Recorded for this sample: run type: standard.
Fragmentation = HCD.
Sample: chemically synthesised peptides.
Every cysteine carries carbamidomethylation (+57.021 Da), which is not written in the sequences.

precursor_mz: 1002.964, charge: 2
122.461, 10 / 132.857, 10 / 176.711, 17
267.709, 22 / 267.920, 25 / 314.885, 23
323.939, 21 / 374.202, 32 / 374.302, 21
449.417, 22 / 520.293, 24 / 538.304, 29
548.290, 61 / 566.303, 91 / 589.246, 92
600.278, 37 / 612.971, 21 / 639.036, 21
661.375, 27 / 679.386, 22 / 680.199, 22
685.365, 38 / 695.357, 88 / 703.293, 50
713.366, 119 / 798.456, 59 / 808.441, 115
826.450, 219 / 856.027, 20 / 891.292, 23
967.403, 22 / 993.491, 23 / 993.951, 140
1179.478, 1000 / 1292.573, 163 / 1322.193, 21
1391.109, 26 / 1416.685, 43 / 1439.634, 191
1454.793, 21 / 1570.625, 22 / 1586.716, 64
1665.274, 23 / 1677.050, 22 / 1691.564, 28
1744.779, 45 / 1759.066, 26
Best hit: FIGTFFIPDTYNPDDDK
Estimated probability: 0.99
Formula: C94H129N19O30 | Explained intensity: 79% | Measured neutral mass: 2003.913 Da
Peak assignments:
y5: 589.246
y6: 703.293
y8: 967.403
y10: 1179.478
y11: 1292.573
y12: 1439.634
y13: 1586.716
y15: 1744.779
b5: 566.303
b6: 713.366
b7: 826.450
b12: 1416.685
b5-H2O: 548.290
b6-H2O: 695.357
b7-H2O: 808.441
a5: 538.304
a7: 798.456
precursor-H2O^2+: 993.951